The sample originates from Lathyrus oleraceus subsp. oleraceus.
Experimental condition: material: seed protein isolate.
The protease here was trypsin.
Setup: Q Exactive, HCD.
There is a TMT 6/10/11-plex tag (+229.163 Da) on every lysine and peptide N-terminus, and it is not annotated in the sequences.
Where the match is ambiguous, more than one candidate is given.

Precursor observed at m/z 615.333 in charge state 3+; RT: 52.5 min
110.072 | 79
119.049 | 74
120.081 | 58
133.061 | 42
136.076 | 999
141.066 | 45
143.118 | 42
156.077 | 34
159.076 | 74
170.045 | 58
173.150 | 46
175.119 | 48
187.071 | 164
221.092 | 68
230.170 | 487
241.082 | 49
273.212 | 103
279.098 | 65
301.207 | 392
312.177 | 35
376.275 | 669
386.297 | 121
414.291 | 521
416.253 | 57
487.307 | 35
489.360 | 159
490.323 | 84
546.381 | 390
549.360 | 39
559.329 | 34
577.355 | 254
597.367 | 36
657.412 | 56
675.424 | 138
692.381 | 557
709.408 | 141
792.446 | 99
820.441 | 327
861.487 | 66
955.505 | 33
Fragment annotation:
imm. Y: 136.08
internal GE-CO: 159.08
internal GE: 187.07
internal YG: 221.09
tag ion: 230.17
a1: 273.21
internal YD: 279.10
b1: 301.21
y1: 376.28
a2: 386.30
b2: 414.29
y2: 489.36
y3: 546.38
a3: 549.36
b3: 577.36
y4-H2O: 657.41
y4: 675.42
b4: 692.38
a5: 792.45
b5: 820.44
y6: 861.49
Hits: {"AIYDQYGEEGLK": "99%"}
Molecular formula: C78[13C]8H132N16[15N]2O26 | Calculated monoisotopic mass: 1842.9769 Da